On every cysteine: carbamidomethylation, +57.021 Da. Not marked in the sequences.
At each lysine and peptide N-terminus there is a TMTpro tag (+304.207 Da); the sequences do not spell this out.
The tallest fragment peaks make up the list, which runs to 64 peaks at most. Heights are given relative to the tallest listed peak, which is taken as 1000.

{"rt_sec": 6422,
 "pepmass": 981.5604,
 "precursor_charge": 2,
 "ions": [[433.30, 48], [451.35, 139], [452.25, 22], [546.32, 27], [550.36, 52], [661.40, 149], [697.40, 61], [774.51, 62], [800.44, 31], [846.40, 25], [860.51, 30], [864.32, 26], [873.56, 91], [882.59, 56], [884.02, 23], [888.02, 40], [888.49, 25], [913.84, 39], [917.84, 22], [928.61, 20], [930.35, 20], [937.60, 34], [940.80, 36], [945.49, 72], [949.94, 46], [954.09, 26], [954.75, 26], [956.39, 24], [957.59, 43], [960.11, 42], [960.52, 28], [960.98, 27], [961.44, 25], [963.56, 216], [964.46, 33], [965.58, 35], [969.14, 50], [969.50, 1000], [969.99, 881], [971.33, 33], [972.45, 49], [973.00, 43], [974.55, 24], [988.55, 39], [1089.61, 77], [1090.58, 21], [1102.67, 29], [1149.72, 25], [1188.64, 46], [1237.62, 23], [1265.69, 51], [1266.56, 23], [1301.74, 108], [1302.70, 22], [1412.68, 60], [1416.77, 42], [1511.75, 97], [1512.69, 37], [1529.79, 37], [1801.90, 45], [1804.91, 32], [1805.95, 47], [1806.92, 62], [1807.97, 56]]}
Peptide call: QIDLVDNYFVK
ID confidence: high
PTMs: only the fixed ones
Molecular formula: C79[13C]14H146N16[15N]4O25
Calculated monoisotopic mass: 1961.1119 Da
Matched intensity: 29%
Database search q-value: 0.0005
Protein match: E3 ubiquitin-protein ligase TRIM33 (TRIM33, Q9UPN9)
Organism: Homo sapiens
Order taken from the database: none
Ions assigned: y1+ at 451.35; y2+ at 550.36; y3+ at 697.40; y4+ at 860.51; y5+ at 974.55; y6+ at 1089.61; y7+ at 1188.64; y8+ at 1301.74; y9+ at 1416.77; y10+ at 1529.79; b2+ at 546.32; b3+ at 661.40; b4+ at 774.51; b5+ at 873.56; b6+ at 988.55; b7+ at 1102.67; b8+ at 1265.69; b9+ at 1412.68; b10+ at 1511.75; y5-NH3+ at 957.59; y1+ isotope at 452.25; y6+ isotope at 1090.58; b8+ isotope at 1266.56; y8+ isotope at 1302.70; b10+ isotope at 1512.69

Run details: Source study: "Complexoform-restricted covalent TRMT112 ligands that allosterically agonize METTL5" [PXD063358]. Organism: Homo sapiens. Chemical proteomic (activity-based protein profiling) study of bicyclopyrrolidine acrylamide stereoprobes to find proteins they engage stereoselectively in human cancer cells, leading to a TRMT112 ligand that acts only in the METTL5 complex. These runs are fractions of one TMT multiplex from protein-directed ABPP in Ramos cells pretreated with non-alkyne competitors or DMSO and then with stereomatched alkyne probes. Ramos cells treated with competitors (50 µM, 3 h) then alkyne probes (10 µM, 1 h); lysate click-conjugated to biotin-azide, streptavidin-enriched, on-bead trypsin digest, TMT labelled, fractionated; C18 nanoLC, Orbitrap MS3-based TMT quantification. Sample conditions: strain: Ramos; material: cells; extract: streptavidin enrichment of probe-labelled proteins (protein-directed ABPP); method: TMT multiplex, MS3, Orbitrap; multiplexed conditions: DMSO or competitors FWG-1A, FWG-1B, FWG-2A, FWG-2B (50 µM, 3 h) followed by alkyne probes FWG-3A, FWG-3B, FWG-4A, FWG-4B (10 µM, 1 h); fraction: 08. Proteins were proteolysed with trypsin. These are CID spectra. Low-resolution MS/MS; allow 0.5 m/z on fragment masses.